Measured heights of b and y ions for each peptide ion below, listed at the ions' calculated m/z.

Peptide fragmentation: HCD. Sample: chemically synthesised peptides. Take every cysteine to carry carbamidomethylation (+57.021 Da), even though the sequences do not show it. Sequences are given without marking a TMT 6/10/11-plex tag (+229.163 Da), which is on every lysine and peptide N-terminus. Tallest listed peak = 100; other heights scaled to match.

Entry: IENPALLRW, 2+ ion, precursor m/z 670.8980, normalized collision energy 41
205.097/9 y1
343.254/18 b1
361.198/6 y2
472.297/26 b2
474.282/3 y3
568.853/6 b8++
586.340/100 b3
587.366/4 y4
658.404/2 y5
754.430/61 b5
755.456/23 y6
867.514/31 b6
869.499/24 y7
998.542/35 y8

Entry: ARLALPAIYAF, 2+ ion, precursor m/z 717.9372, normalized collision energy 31
166.086/8 y1
237.123/11 y2
377.760/3 b5++
400.187/3 y3
426.287/5 b6++
461.805/36 b7++
518.347/86 b8++
599.879/100 b9++
635.398/59 b10++
641.430/2 b4
681.361/3 y6
754.514/12 b5
922.604/26 b7
1035.688/44 b8
1198.751/10 b9
1269.788/2 b10

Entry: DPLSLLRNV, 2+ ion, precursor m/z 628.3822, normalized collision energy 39
232.129/5 y2
345.197/100 b1
388.230/4 y3
442.250/4 b2
501.314/2 y4
512.821/15 b7++
555.334/9 b3
569.843/6 b8++
642.366/20 b4
701.430/5 y6
755.450/16 b5
814.515/2 y7
868.534/5 b6
911.567/56 y8

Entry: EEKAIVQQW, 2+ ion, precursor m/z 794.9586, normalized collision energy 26
205.097/4 y1
333.156/8 y2
359.213/4 b1
458.779/5 b4++
461.214/4 y3
488.255/4 b2
515.321/20 b5++
560.283/2 y4
564.855/26 b6++
628.884/53 b7++
692.914/100 b8++
744.404/1 y6
845.513/5 b3
916.550/7 b4
1029.635/20 b5
1101.662/6 y7
1128.703/23 b6
1230.704/5 y8
1256.761/19 b7

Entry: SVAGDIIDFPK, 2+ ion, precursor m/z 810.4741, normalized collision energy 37
317.202/45 b1
376.276/37 y1
416.271/34 b2
473.328/100 y2
487.308/23 b3
544.329/7 b4
620.397/66 y3
659.356/70 b5
735.424/13 y4
772.440/23 b6
848.508/7 y5
885.524/10 b7
961.592/8 y6
1000.551/44 b8
1076.619/1 y7
1133.640/4 y8
1147.620/9 b9
1204.677/4 y9
1303.746/1 y10

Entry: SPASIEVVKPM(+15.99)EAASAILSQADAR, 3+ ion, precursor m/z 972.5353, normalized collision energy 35
175.119/20 y1
181.095/2 y3++
246.156/100 y2
317.202/56 b1
361.183/4 y3
432.220/3 y4
485.292/8 b3
560.279/2 y5
572.324/19 b4
647.311/10 y6
685.426/78 b9++
733.953/3 b10++
760.395/8 y7
814.451/36 b6
873.479/8 y8
913.519/28 b7
944.516/10 y9
952.509/13 y16++
986.545/4 b15++
1012.588/24 b8
1022.063/3 b16++
1031.548/11 y10
1102.585/10 y11
1173.622/17 y12
1302.665/8 y13
1369.846/5 b9
1546.753/6 y15